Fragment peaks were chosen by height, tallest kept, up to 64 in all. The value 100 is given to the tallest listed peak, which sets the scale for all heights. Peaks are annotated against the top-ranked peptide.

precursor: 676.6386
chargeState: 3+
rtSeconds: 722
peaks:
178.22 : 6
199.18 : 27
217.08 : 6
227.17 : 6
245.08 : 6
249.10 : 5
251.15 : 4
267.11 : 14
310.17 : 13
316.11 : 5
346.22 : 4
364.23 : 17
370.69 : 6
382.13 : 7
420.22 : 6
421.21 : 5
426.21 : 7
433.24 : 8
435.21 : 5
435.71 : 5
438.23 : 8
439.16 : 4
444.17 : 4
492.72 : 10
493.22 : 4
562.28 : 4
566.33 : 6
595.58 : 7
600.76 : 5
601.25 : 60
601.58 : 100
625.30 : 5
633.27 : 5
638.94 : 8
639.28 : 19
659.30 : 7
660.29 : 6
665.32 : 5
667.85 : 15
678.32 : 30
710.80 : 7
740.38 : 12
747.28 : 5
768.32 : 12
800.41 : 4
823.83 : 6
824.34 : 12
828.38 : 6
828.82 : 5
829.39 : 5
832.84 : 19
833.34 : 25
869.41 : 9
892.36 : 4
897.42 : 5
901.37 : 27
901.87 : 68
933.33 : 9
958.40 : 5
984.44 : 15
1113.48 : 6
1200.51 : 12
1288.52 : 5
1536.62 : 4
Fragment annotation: [(310.17, "y2+ +YK"), (438.23, "y3+ +Q"), (566.33, "y4+ +K"), (740.38, "y5+ +C[Propionamide]"), (370.69, "y5++"), (869.41, "y6+ +E"), (435.21, "y6++"), (984.44, "y7+ +D"), (492.72, "y7++"), (1113.48, "y8+ +E"), (1200.51, "y9+ +S"), (600.76, "y9++"), (710.80, "y11++ +GY"), (768.32, "y12++ +D"), (832.84, "y13++ +E"), (901.37, "y14++ +H"), (601.25, "y14+++"), (638.94, "y15+++ +I"), (227.17, "b2+ +II"), (364.23, "b3+ +H"), (665.32, "b6+ +EDG"), (828.38, "b7+ +Y"), (1288.52, "b11+"), (420.22, "y3-H2O+"), (421.21, "y3-NH3+"), (426.21, "y6-H2O++"), (823.83, "y13-H2O++"), (824.34, "y13-NH3++"), (892.36, "y14-H2O++"), (346.22, "b3-H2O+"), (897.42, "b8-H2O+"), (199.18, "a2+"), (382.13, "int HED"), (439.16, "int HEDG"), (435.71, "y6++ M+1"), (601.58, "y14+++ M+1"), (833.34, "y13++ M+1")]
Candidate sequences:
1. IIHEDGYSEDEC[Propionamide]KQYK (high)
Chemical formula: C87H130N22O32S | Explained intensity: 65% | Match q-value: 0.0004 | Organism: Homo sapiens | Residues the ladder does not order: Y15-K16

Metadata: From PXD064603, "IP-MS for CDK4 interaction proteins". Sampled organism(s): Homo sapiens. Flag immunoprecipitation-mass spectrometry was used to find proteins that interact with CDK4, seeking deubiquitinases that control CDK4 stability. HEK-293T cells were transfected with Flag-tagged CDK4 or an empty Flag vector and the anti-Flag pull-downs were compared. The proteins underwent trypsin digestion. Measured on Orbitrap Fusion Lumos (HCD).